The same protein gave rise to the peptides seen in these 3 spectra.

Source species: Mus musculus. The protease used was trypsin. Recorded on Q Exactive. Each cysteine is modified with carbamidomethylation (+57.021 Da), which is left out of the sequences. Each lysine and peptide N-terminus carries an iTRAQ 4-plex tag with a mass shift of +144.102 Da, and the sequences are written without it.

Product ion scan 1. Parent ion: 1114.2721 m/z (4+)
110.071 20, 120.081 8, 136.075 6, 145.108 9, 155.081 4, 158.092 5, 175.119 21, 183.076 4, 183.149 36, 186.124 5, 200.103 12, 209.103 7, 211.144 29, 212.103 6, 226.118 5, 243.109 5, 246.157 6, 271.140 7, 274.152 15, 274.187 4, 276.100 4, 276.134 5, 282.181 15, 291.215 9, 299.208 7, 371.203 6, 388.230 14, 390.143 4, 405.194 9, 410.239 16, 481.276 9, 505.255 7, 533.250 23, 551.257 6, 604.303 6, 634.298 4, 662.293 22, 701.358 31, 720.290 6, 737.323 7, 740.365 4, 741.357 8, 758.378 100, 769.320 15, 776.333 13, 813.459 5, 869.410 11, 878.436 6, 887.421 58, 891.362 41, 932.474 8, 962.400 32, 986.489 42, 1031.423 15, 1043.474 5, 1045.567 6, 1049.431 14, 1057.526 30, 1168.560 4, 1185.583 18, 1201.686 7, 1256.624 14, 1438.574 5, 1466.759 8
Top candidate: EMQENDASM(ox)QNVVFDYLHATAFQGTPLAQAVEGPSENVR
Match probability: 98%
Annotation: 110.071 -> imm(H), 120.081 -> imm(F), 136.075 -> imm(Y), 145.108 -> tag ion, 155.081 -> GP internal, 158.092 -> y1-NH3, 175.119 -> y1, 183.149 -> PL-CO internal, 200.103 -> AQ internal, 209.103 -> HA internal, 211.144 -> PL internal, 243.109 -> QN internal, 246.157 -> a1, 271.140 -> AQA internal, 274.152 -> b1, 274.187 -> y2, 276.100 -> M(ox)Q internal, 276.134 -> FQ internal, 282.181 -> PLA internal, 371.203 -> y3-NH3, 388.230 -> y3, 390.143 -> M(ox)QN internal, 405.194 -> b2, 410.239 -> PLAQ internal, 481.276 -> PLAQA internal, 505.255 -> a3, 533.250 -> b3, 604.303 -> y5, 634.298 -> a4, 662.293 -> b4, 701.358 -> y6, 740.365 -> y7-H2O, 741.357 -> y7-NH3, 758.378 -> y7, 776.333 -> b5, 869.410 -> y8-H2O, 887.421 -> y8, 891.362 -> b6, 962.400 -> b7, 986.489 -> y9, 1031.423 -> b8-H2O, 1049.431 -> b8, 1057.526 -> y10, 1168.560 -> y11-NH3, 1185.583 -> y11, 1256.624 -> y12, 1438.574 -> b11, 1466.759 -> y14

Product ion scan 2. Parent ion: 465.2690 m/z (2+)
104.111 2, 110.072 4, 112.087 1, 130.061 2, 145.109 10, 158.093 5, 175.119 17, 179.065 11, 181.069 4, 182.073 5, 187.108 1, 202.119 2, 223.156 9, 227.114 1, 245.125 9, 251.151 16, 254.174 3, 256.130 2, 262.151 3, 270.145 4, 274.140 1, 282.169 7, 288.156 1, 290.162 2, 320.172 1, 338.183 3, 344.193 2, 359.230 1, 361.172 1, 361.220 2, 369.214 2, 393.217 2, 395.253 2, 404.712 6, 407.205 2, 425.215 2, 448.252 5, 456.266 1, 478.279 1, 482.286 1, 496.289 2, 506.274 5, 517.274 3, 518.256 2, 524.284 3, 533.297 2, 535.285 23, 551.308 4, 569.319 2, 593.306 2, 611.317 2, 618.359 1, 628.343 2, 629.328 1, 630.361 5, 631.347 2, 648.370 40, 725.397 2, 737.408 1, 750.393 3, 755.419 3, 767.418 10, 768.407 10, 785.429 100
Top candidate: HLSSVSR
Match probability: 99%
Annotation: 110.072 -> imm(H), 112.087 -> imm(R-NH3), 145.109 -> tag ion, 158.093 -> y1-NH3, 175.119 -> y1, 245.125 -> y2-NH3, 254.174 -> a1, 256.130 -> SSV-H2O internal, 262.151 -> y2, 270.145 -> LSS-H2O internal, 274.140 -> SSV internal, 282.169 -> b1, 288.156 -> LSS internal, 344.193 -> y3-NH3, 361.172 -> SSVS internal, 361.220 -> y3, 395.253 -> b2, 448.252 -> y4, 456.266 -> p-H2O(2+), 482.286 -> b3, 517.274 -> y5-H2O, 518.256 -> y5-NH3, 535.285 -> y5, 551.308 -> b4-H2O, 569.319 -> b4, 630.361 -> y6-H2O, 631.347 -> y6-NH3, 648.370 -> y6, 737.408 -> b6-H2O, 755.419 -> b6

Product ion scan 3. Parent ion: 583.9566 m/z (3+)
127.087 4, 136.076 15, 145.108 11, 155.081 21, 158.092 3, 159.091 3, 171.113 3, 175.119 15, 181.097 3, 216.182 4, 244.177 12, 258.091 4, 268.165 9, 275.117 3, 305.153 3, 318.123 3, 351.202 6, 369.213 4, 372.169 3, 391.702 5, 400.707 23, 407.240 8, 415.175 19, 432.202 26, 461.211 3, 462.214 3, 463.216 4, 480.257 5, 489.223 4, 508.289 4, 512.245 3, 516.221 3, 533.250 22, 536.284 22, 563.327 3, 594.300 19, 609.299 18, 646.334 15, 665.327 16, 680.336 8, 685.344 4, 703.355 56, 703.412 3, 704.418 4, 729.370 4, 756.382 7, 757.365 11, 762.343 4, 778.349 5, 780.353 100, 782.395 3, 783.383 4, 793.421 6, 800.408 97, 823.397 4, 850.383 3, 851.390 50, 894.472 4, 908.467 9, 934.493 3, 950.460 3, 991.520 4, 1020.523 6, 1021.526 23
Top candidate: VYEEDAVPGLTPCR
Match probability: 99%
Annotation: 127.087 -> PG-CO internal, 136.076 -> imm(Y), 145.108 -> tag ion, 155.081 -> PG internal, 158.092 -> y1-NH3, 171.113 -> AV internal, 175.119 -> y1, 216.182 -> a1, 244.177 -> b1, 258.091 -> PC internal, 268.165 -> AVP internal, 318.123 -> y2-NH3, 369.213 -> PGLT internal, 391.702 -> y7-H2O(2+), 400.707 -> y7(2+), 407.240 -> b2, 415.175 -> y3-NH3, 432.202 -> y3, 508.289 -> a3, 516.221 -> y4-NH3, 533.250 -> y4, 536.284 -> b3, 646.334 -> y5, 665.327 -> b4, 685.344 -> y6-H2O, 703.355 -> y6, 762.343 -> b5-H2O, 780.353 -> b5, 782.395 -> y7-H2O, 783.383 -> y7-NH3, 800.408 -> y7, 823.397 -> a6, 851.390 -> b6, 950.460 -> b7

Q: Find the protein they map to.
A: Cytochrome b-c1 complex subunit 1, mitochondrial (Uqcrc1, Q9CZ13).

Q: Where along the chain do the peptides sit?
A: EMQENDASMQNVVFDYLHATAFQGTPLAQAVEGPSENVR (171-209), HLSSVSR (249-255), VYEEDAVPGLTPCR (256-269).

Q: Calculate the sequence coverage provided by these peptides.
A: 60/480 residues (12%).